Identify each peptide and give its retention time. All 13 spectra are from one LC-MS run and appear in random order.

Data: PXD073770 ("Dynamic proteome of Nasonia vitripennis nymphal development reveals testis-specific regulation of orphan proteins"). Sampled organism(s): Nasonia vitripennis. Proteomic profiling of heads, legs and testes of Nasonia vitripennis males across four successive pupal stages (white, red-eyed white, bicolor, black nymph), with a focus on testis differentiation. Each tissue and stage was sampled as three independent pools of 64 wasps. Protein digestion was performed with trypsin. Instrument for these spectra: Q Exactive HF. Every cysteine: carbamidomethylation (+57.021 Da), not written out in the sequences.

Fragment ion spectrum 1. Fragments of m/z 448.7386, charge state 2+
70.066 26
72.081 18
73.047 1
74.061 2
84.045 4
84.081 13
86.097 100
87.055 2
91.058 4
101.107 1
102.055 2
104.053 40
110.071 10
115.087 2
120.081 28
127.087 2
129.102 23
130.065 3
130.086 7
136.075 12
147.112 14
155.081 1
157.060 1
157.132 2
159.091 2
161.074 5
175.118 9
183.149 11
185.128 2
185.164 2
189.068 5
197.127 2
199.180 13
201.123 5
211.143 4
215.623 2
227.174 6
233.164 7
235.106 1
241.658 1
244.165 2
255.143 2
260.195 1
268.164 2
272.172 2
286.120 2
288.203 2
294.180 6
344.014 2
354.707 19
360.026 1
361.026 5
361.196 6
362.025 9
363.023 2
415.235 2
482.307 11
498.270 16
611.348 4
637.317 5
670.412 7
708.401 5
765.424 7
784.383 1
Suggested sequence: MGPLGFFK
Reliability: almost certain
Assignments:
70.07 imm(P)
84.08 imm(K-NH3)
86.10 imm(L/I)
101.11 imm(K)
104.05 imm(M)
120.08 imm(F)
127.09 internal-GP-CO
129.10 y1-H2O
130.09 y1-NH3
147.11 y1
155.08 internal-GP
161.07 a2
183.15 internal-PL-CO
189.07 b2
211.14 internal-PL
268.16 internal-GPL
286.12 b3
294.18 y2
354.71 y6++
415.24 internal-PLGF
498.27 y4
611.35 y5
708.40 y6
765.42 y7
RT (min): 73.1

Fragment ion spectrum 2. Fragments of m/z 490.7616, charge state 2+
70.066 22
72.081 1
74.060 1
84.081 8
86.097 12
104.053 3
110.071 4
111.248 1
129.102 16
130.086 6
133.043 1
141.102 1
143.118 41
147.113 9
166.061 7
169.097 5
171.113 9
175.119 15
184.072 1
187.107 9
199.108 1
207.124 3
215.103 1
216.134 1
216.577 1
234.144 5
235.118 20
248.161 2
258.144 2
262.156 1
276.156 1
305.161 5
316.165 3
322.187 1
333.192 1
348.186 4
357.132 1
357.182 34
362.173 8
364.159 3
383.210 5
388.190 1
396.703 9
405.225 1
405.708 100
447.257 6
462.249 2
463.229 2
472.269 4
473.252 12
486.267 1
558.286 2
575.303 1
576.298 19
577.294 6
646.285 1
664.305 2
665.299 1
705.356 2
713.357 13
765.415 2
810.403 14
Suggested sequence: GLPHEVNSK
Reliability: almost certain
Assignments:
70.07 imm(P)
72.08 imm(V)
84.08 imm(K-NH3)
86.10 imm(L/I)
110.07 imm(H)
129.10 y1-H2O
130.09 y1-NH3
143.12 a2
147.11 y1
171.11 b2
207.12 internal-PH-CO
216.13 y2-H2O
234.14 y2
235.12 internal-PH
348.19 y3
357.18 y6++
364.16 internal-PHE
396.70 y7-H2O++
405.23 b4
405.71 y7++
447.26 y4
462.25 y8++
463.23 internal-PHEV
558.29 y5-H2O
576.30 y5
664.31 internal-PHEVNS
713.36 y6
810.40 y7
RT (min): 14.6

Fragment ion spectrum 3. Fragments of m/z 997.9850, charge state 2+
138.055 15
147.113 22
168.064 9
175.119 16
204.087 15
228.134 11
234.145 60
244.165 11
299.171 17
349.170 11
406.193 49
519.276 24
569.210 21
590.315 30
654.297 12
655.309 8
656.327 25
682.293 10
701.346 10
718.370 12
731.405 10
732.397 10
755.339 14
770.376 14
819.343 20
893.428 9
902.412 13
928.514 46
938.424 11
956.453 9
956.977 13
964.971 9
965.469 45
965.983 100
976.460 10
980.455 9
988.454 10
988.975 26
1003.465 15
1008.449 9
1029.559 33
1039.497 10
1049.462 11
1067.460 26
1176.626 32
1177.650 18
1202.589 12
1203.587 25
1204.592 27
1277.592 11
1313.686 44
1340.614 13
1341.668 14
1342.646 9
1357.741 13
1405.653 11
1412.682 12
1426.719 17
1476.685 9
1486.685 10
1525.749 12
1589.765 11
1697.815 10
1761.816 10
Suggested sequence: SGYNM(+15.99)IHFTPIQAIGDSK
Reliability: almost certain
Assignments:
147.11 y1
234.15 y2
349.17 y3
406.19 y4
519.28 y5
569.21 b5
590.32 y6
682.29 b6
701.35 y7-NH3
718.37 y7
819.34 b7
902.41 b8-CH4SO
928.51 y9
965.98 precursor-CH4SO++
988.98 precursor-H2O++
1003.47 b9-CH4SO
1029.56 y10
1049.46 b9-H2O
1067.46 b9
1176.63 y11
1277.59 b11
1313.69 y12
1405.65 b12
1476.69 b13
1589.77 b14
1761.82 b16
RT (min): 61.2

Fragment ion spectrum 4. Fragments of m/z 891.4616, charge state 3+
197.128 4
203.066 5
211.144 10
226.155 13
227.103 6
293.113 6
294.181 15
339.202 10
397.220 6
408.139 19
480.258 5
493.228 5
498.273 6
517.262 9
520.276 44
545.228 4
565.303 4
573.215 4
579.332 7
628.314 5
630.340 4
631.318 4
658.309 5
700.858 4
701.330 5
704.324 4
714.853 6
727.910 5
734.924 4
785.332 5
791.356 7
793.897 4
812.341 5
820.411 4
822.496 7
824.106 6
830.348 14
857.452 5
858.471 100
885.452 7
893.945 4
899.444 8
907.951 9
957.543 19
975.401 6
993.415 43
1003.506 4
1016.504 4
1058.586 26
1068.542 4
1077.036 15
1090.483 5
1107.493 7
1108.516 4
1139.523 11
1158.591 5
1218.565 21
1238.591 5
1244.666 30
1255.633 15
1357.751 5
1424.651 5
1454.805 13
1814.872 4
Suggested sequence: SDSGPEKEYPKPIWTVPLQPEFK
Reliability: almost certain
Assignments:
197.13 internal-VP
203.07 b2
211.14 internal-PI
226.16 internal-PK
227.10 internal-PE
293.11 internal-EY
294.18 y2
339.20 internal-PLQ
498.27 internal-PIWT
520.28 y4
573.22 b6
658.31 b12++
714.85 b13++
727.91 y12++
812.34 b8-H2O
824.11 y21+++
830.35 b8
858.47 y7
885.45 precursor-H2O+++
899.44 b16-NH3++
907.95 b16++
957.54 y8
975.40 b9-H2O
993.42 b9
1058.59 y9
1068.54 b19-NH3++
1218.57 b11
1244.67 y10
1357.75 y11
1454.81 y12
RT (min): 71.5

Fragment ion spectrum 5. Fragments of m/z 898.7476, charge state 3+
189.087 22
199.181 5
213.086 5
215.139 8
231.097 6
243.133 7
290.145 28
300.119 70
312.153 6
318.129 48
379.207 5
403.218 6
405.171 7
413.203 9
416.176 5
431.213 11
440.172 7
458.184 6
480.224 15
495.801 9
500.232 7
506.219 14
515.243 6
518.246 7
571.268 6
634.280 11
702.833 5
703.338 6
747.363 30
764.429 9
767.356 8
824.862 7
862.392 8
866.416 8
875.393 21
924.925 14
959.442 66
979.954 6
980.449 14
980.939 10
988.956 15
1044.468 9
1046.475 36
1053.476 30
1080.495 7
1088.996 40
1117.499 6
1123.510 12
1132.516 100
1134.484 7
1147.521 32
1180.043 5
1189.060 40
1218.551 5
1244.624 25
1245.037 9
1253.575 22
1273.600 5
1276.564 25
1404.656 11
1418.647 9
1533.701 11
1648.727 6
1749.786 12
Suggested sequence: STELSAEQVTDEKETSPDLQTDDR
Reliability: almost certain
Assignments:
189.09 b2
213.09 internal-PD
215.14 internal-EL-CO
231.10 internal-TE
243.13 internal-EL
290.15 y2
300.12 b3-H2O
318.13 b3
403.22 a4
405.17 y3
413.20 b4-H2O
416.18 internal-SAEQ
431.21 b4
480.22 y8++
500.23 b5-H2O
506.22 y4
518.25 b5
571.27 b6-H2O
634.28 y5
702.83 y12++
703.34 y12++ M+1
747.36 y6
767.36 y13++
824.86 y14++
862.39 y7
875.39 y15++
924.93 y16++
959.44 y8
979.95 y17-H2O++
980.45 y17-NH3++
988.96 y17++
1044.47 y18-H2O++
1046.48 y9
1053.48 y18++
1089.00 y19++
1123.51 y20-H2O++
1132.52 y20++
1147.52 y10
1180.04 y21-H2O++
1189.06 y21++
1253.58 y22++
1276.56 y11
1404.66 y12
1533.70 y13
1749.79 y15
RT (min): 44.0

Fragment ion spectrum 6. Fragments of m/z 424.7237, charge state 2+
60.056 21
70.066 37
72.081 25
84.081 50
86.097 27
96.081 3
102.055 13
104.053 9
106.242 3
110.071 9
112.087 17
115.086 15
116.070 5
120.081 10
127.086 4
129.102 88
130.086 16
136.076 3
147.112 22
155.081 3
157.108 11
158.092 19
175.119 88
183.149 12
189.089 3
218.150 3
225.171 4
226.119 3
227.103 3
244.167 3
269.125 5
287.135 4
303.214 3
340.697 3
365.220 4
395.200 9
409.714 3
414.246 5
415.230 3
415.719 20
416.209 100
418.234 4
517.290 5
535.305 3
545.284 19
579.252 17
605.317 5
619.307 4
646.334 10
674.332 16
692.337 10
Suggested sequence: RLSGMER
Reliability: almost certain
Assignments:
86.10 imm(L/I)
102.06 imm(E)
104.05 imm(M)
112.09 imm(R-NH3)
157.11 y1-H2O
158.09 y1-NH3
175.12 y1
287.14 y2-NH3
414.25 b4
415.72 precursor-H2O++
416.21 precursor-NH3++
517.29 a5
545.28 b5
579.25 y5
646.33 a6
674.33 b6
692.34 y6
RT (min): 12.0

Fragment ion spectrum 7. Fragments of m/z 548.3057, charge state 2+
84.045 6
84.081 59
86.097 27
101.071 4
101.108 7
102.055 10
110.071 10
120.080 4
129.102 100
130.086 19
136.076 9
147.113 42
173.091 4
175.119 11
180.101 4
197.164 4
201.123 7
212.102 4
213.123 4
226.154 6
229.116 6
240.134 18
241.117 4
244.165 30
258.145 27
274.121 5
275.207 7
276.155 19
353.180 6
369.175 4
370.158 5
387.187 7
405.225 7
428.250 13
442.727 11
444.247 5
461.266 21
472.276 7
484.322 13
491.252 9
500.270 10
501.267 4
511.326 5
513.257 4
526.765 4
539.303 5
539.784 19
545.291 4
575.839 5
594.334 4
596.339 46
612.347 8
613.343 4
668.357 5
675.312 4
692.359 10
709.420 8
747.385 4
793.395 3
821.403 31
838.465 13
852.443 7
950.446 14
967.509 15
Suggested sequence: KEEIPAPSPK
Reliability: almost certain
Assignments:
84.05 imm(E-H2O)
84.08 imm(K-NH3)
86.10 imm(L/I)
101.11 a1
102.06 imm(E)
129.10 y1-H2O
130.09 y1-NH3
147.11 y1
226.15 y2-H2O
240.13 b2-H2O
241.12 b2-NH3
244.17 y2
258.15 b2
353.18 internal-PAPS
369.18 b3-H2O
370.16 b3-NH3
387.19 b3
428.25 y4
472.28 a4
500.27 b4
539.30 precursor-H2O++
596.34 y6
668.36 b6
709.42 y7
838.47 y8
852.44 b8
967.51 y9
RT (min): 19.5

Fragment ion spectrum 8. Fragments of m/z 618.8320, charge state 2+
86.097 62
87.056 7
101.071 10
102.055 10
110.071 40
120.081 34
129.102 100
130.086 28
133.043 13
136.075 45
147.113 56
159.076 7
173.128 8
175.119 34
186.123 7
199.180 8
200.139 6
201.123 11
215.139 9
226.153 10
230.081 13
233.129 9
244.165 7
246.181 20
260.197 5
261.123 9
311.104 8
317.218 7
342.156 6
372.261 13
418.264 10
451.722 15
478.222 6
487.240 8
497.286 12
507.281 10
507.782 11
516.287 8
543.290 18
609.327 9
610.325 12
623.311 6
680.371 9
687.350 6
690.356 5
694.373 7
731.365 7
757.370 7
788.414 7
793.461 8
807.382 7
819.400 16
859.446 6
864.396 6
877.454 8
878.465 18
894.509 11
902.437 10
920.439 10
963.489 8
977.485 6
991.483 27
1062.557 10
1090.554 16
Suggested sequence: RSLADFETAVK
Reliability: almost certain
Assignments:
86.10 imm(L/I)
102.06 imm(E)
120.08 imm(F)
129.10 y1-H2O
130.09 y1-NH3
147.11 y1
246.18 y2
317.22 y3
418.26 y4
451.72 b8-H2O++
487.24 b9-H2O++
543.29 b5
610.33 precursor-NH3++
690.36 b6
694.37 y6
819.40 b7
902.44 b8-H2O
920.44 b8
963.49 a9
991.48 b9
1062.56 a10
1090.55 b10
RT (min): 44.6

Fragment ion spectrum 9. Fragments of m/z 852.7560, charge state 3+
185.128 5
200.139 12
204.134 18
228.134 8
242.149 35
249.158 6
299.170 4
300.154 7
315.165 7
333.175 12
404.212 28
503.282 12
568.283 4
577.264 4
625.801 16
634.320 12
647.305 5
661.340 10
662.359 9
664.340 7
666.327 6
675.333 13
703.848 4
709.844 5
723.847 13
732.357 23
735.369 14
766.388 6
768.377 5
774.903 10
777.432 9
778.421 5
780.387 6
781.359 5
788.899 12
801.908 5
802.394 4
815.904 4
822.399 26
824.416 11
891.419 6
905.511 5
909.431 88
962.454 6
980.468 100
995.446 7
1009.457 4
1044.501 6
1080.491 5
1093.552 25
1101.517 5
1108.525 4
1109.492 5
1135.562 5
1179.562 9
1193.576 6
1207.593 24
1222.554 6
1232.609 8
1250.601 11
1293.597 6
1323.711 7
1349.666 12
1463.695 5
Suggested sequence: GIALDGHLKDDDVNLASSTMVAEGK
Reliability: almost certain
Assignments:
185.13 internal-IA
200.14 internal-NL-CO
204.13 y2
228.13 internal-NL
242.15 b3
299.17 internal-NLA
300.15 internal-ALD
315.17 y3-H2O
333.18 y3
404.21 y4
503.28 y5
568.28 b11++
625.80 b12++
634.32 y6
664.34 b7
666.33 b13-H2O++
675.33 b13++
723.85 b14-NH3++
732.36 b14++
735.37 y7
780.39 b15-NH3++
788.90 b15++
815.90 b16-NH3++
822.40 y8
824.42 b16++
891.42 y9-H2O
905.51 b9
909.43 y9
962.45 y10-H2O
980.47 y10
1093.55 y11
1101.52 y21++
1135.56 b11
1193.58 y23++
1207.59 y12
1250.60 b12
1349.67 b13
1463.70 b14
RT (min): 60.5

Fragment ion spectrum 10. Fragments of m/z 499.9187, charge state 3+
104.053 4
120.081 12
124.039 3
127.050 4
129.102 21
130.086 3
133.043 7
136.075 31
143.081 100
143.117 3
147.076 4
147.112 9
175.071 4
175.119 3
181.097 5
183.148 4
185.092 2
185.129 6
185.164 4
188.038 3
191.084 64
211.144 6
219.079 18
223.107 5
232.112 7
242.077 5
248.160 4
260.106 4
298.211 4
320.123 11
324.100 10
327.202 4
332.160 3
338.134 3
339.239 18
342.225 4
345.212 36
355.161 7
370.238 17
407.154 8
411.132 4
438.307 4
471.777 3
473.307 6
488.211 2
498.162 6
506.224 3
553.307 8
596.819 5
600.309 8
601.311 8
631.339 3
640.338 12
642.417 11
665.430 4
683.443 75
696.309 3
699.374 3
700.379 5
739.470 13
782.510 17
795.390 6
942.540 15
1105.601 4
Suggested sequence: SMSSYCVPLKPTK
Reliability: almost certain
Assignments:
104.05 imm(M)
129.10 y1-H2O
130.09 y1-NH3
133.04 imm(C(cam))
136.08 imm(Y)
147.08 internal-SS-CO
147.11 y1
175.07 internal-SS
183.15 internal-PL-CO
191.08 a2
211.14 internal-PL
219.08 b2
232.11 internal-CV-CO
248.16 y2
260.11 internal-CV
320.12 internal-SSY-H2O
324.10 internal-YC
327.20 y3-H2O
338.13 internal-SSY
339.24 internal-PLK
342.23 y6++
345.21 y3
411.13 internal-SYC
438.31 internal-VPLK
471.78 y8++
473.31 y4
498.16 internal-SSYC
553.31 y9++
596.82 y10++
631.34 y11-H2O++
640.34 y11++
665.43 y6-H2O
683.44 y6
782.51 y7
942.54 y8
1105.60 y9
RT (min): 38.0

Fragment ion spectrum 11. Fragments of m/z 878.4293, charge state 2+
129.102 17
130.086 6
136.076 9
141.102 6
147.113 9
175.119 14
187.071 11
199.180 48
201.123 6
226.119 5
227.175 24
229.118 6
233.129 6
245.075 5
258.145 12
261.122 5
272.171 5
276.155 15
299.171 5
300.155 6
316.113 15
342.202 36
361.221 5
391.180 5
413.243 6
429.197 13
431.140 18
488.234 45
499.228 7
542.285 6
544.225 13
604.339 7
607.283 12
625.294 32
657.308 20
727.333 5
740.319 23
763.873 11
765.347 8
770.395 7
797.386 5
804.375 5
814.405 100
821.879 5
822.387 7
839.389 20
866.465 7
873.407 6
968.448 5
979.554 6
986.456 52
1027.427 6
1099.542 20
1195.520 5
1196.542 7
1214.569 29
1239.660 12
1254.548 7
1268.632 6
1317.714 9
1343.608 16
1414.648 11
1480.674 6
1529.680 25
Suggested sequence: LLDAEDIFVDHPDEK
Reliability: almost certain
Assignments:
129.10 y1-H2O
130.09 y1-NH3
147.11 y1
187.07 internal-DA
199.18 a2
201.12 internal-LD-CO
227.18 b2
229.12 internal-LD
245.08 internal-ED
258.15 y2-H2O
276.16 y2
300.16 internal-LDA
316.11 internal-DAE
342.20 b3
391.18 y3
413.24 b4
429.20 internal-LDAE
431.14 internal-DAED
488.23 y4
499.23 internal-FVDH
542.29 b5
607.28 y5-H2O
625.29 y5
657.31 b6
740.32 y6
765.35 y13++
770.40 b7
821.88 y14++
822.39 y14++ M+1
839.39 y7
968.45 y8-H2O
986.46 y8
1099.54 y9
1214.57 y10
1343.61 y11
1414.65 y12
1529.68 y13
RT (min): 68.5

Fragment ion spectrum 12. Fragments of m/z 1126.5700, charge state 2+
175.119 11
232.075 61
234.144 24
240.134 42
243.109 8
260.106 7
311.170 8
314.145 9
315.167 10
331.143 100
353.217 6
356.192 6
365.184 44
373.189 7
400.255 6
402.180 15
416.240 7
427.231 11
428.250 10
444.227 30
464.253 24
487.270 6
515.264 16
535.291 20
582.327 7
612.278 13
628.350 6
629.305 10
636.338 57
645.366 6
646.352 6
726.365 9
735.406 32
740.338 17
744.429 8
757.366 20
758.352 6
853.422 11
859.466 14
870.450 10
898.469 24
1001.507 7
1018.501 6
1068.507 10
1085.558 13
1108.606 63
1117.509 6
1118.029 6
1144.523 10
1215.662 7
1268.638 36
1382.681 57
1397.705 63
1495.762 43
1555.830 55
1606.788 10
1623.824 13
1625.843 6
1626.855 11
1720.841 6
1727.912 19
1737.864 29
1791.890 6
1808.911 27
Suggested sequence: ACVIANQLNCPLYVTAVMSK
Reliability: almost certain
Assignments:
232.08 b2
234.14 y2
243.11 internal-NQ
260.11 internal-CV
314.15 internal-ANQ
331.14 b3
356.19 internal-NQL
365.18 y3
373.19 internal-CVI
427.23 internal-IANQ
444.23 b4
464.25 y4
487.27 a5
515.26 b5
535.29 y5
612.28 b6-NH3
629.31 b6
636.34 y6
735.41 y7
740.34 b7-NH3
757.37 b7
853.42 b8-NH3
870.45 b8
898.47 y8
1108.61 y10
1144.52 b10
1268.64 y11
1382.68 y12
1495.76 y13
1606.79 y14-NH3
1623.82 y14
1720.84 y15-NH3
1737.86 y15
1791.89 y16-NH3
1808.91 y16
RT (min): 80.7

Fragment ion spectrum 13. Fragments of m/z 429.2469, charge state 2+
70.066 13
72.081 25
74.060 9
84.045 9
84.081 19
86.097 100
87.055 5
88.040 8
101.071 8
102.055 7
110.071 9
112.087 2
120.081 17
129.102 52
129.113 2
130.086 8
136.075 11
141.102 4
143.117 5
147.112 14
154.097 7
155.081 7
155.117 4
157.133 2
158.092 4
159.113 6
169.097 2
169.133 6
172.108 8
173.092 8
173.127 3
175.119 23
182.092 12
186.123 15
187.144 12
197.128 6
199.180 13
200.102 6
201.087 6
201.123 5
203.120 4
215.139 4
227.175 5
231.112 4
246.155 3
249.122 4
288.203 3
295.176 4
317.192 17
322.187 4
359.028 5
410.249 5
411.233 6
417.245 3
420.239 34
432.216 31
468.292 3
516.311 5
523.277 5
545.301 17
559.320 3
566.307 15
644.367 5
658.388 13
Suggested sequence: QALLDAAR
Reliability: almost certain
Assignments:
84.05 imm(Q-NH3)
86.10 imm(L/I)
88.04 imm(D)
101.07 a1
112.09 imm(R-NH3)
129.11 imm(R)
158.09 y1-NH3
172.11 a2
175.12 y1
182.09 b2-H2O
199.18 internal-LL-CO
200.10 b2
227.18 internal-LL
246.16 y2
295.18 b3-H2O
317.19 y3
420.24 precursor-H2O++
432.22 y4
545.30 y5
658.39 y6
RT (min): 32.8